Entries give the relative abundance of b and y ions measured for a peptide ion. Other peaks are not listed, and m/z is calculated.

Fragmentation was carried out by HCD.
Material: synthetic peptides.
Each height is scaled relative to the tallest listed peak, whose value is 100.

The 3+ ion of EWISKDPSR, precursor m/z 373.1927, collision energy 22
(175.1190,6%) y1
(180.1055,8%) y3^2+
(237.6190,3%) y4^2+
(262.1510,7%) y2
(301.6665,13%) y5^2+
(345.1825,100%) y6^2+
(359.2037,47%) y3
(401.7245,57%) y7^2+
(472.2296,2%) b8^2+
(474.2307,27%) y4
(494.7642,4%) y8^2+
(602.3256,4%) y5
(689.3577,6%) y6

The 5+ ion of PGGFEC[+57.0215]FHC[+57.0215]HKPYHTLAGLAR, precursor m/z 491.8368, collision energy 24
(155.0815,5%) b2
(175.1190,6%) y1
(244.1530,3%) y5^2+
(246.1561,11%) y2
(359.1714,4%) b4
(359.2401,7%) y3
(366.8733,4%) y10^3+
(416.2616,55%) y4
(419.7483,4%) y8^2+
(453.1903,43%) b11^3+
(487.2987,100%) y5
(549.8063,36%) y10^2+
(554.2878,16%) y14^3+
(585.5820,32%) b14^3+
(600.3828,12%) y6
(603.3106,9%) y15^3+
(619.2646,41%) b15^3+
(656.6542,9%) y16^3+
(656.9592,18%) b16^3+
(680.6383,5%) b17^3+
(699.6454,10%) b18^3+
(699.6684,10%) y17^3+

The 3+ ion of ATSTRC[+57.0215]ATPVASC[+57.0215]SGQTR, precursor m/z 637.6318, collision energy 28
(173.0921,6%) b2
(175.1190,14%) y1
(354.6583,33%) y6^2+
(425.1978,22%) b8^2+
(433.6929,15%) y8^2+
(461.2467,22%) y4
(473.7242,23%) b9^2+
(523.2584,36%) b10^2+
(531.7535,45%) y10^2+
(548.2787,40%) y5
(558.7770,19%) b11^2+
(708.3093,64%) y6
(748.3406,18%) b7
(795.3414,78%) y7
(849.3883,100%) b8
(866.3785,98%) y8
(869.9016,19%) y16^2+
(965.4469,13%) y9
(1045.5095,31%) b10
(1062.4996,33%) y10
(1116.5466,11%) b11

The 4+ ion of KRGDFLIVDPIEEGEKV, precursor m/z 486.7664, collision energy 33
(118.0863,7%) y1
(229.1295,1%) b4^2+
(246.1812,25%) y2
(285.2033,1%) b2
(302.6637,1%) b5^2+
(345.6689,1%) y6^2+
(348.8661,1%) b9^3+
(359.2057,12%) b6^2+
(375.2238,3%) y3
(381.2170,3%) b10^3+
(415.7478,32%) b7^2+
(432.2453,23%) y4
(450.7373,5%) y8^2+
(457.2518,4%) b4
(465.2820,16%) b8^2+
(522.7955,100%) b9^2+
(561.2878,19%) y5
(571.3218,18%) b10^2+
(604.3202,2%) b5
(627.8639,4%) b11^2+
(690.3304,41%) y6
(717.4042,12%) b6
(803.4146,2%) y7
(830.4883,6%) b7
(929.5567,3%) b8
(1044.5836,7%) b9

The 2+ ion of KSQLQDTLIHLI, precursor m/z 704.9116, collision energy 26
(132.1019,1%) y1
(216.1343,2%) b2
(245.1860,6%) y2
(344.1928,2%) b3
(382.2449,25%) y3
(401.2087,1%) b7^2+
(457.2769,3%) b4
(457.7507,1%) b8^2+
(495.3289,3%) y4
(514.2928,1%) b9^2+
(582.8222,100%) b10^2+
(585.3355,2%) b5
(597.3481,1%) y10^2+
(608.4130,1%) y5
(639.3643,63%) b11^2+
(640.8641,1%) y11^2+
(700.3624,6%) b6
(709.4607,4%) y6
(801.4101,2%) b7
(824.4876,3%) y7
(914.4942,6%) b8
(952.5462,3%) y8
(1027.5782,25%) b9
(1065.6302,2%) y9
(1164.6372,3%) b10
(1193.6888,1%) y10
(1280.7208,3%) y11

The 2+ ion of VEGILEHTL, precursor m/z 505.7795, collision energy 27
(132.1019,4%) y1
(229.1183,70%) b2
(233.1496,3%) y2
(286.1397,27%) b3
(306.6712,2%) y5^2+
(363.2133,1%) y6^2+
(370.2085,25%) y3
(389.7083,1%) b7^2+
(391.7240,1%) y7^2+
(399.2238,5%) b4
(440.2322,1%) b8^2+
(456.2453,2%) y8^2+
(499.2511,17%) y4
(512.3079,1%) b5
(612.3351,40%) y5
(641.3505,1%) b6
(725.4192,6%) y6
(778.4094,1%) b7
(782.4407,100%) y7
(911.4833,29%) y8

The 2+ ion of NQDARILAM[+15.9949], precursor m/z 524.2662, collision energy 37
(166.0532,100%) y1
(237.0903,56%) y2
(243.1088,11%) b2
(293.1406,2%) b5^2+
(350.1744,5%) y3
(358.1357,5%) b3
(585.2739,17%) b5
(619.3596,7%) y5
(690.3967,27%) y6
(698.3580,12%) b6
(805.4236,48%) y7
(811.4421,17%) b7
(882.4792,9%) b8

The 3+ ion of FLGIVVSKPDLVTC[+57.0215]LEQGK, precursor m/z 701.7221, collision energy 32
(147.1128,14%) y1
(204.1343,20%) y2
(261.1598,75%) b2
(318.1812,80%) b3
(332.1928,19%) y3
(418.2025,5%) y7^2+
(431.2653,11%) b4
(461.2354,16%) y4
(530.3337,5%) b5
(574.3195,12%) y5
(630.3187,12%) y11^2+
(694.3661,16%) y12^2+
(734.3502,16%) y6
(737.8821,18%) y13^2+
(787.4163,21%) y14^2+
(835.3978,42%) y7
(836.9506,42%) y15^2+
(893.4926,8%) y16^2+
(922.0033,48%) y17^2+
(934.4662,15%) y8
(978.5453,5%) y18^2+
(1047.5503,11%) y9
(1162.5773,7%) y10
(1259.6300,100%) y11
(1387.7250,5%) y12
(1474.7570,14%) y13
(1573.8254,3%) y14

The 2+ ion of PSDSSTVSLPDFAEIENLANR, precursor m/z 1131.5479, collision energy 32
(175.1190,3%) y1
(185.0921,3%) b2
(289.1619,2%) y2
(300.1190,14%) b3
(360.1990,5%) y3
(387.1510,18%) b4
(473.2831,2%) y4
(474.1831,7%) b5
(575.2308,6%) b6
(587.3260,8%) y5
(646.3175,6%) y11^2+
(674.2991,4%) b7
(694.8439,1%) y12^2+
(716.3686,7%) y6
(761.3312,5%) b8
(829.4526,7%) y7
(874.4153,4%) b9
(958.4952,5%) y8
(1029.5323,6%) y9
(1176.6007,15%) y10
(1291.6277,3%) y11
(1388.6804,100%) y12
(1501.7645,14%) y13
(1588.7965,33%) y14
(1687.8650,6%) y15
(1788.9126,3%) y16

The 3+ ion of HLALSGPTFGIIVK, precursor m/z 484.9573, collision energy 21
(147.1128,14%) y1
(246.1812,10%) y2
(251.1503,13%) b2
(261.6554,2%) b5^2+
(290.1661,2%) b6^2+
(322.1874,6%) b3
(338.6925,4%) b7^2+
(338.7232,16%) y6^2+
(359.2653,9%) y3
(389.2163,25%) b8^2+
(435.2714,20%) b4
(437.7735,91%) y8^2+
(462.7505,2%) b9^2+
(466.2842,14%) y9^2+
(472.3493,8%) y4
(491.2613,6%) b10^2+
(509.8002,2%) y10^2+
(522.3035,21%) b5
(529.3708,75%) y5
(547.8033,7%) b11^2+
(579.3250,100%) b6
(604.3453,4%) b12^2+
(653.8795,1%) b13^2+
(676.4392,67%) y6
(777.4869,41%) y7
(874.5397,10%) y8
(931.5612,2%) y9
(981.5153,4%) b10
(1094.5994,2%) b11
(1207.6833,1%) b12

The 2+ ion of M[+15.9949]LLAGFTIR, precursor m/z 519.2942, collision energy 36
(175.1190,41%) y1
(261.1267,52%) b2
(374.2108,30%) b3
(389.2507,7%) y3
(536.3191,8%) y4
(593.3406,53%) y5
(664.3777,100%) y6
(777.4617,83%) y7
(890.5458,14%) y8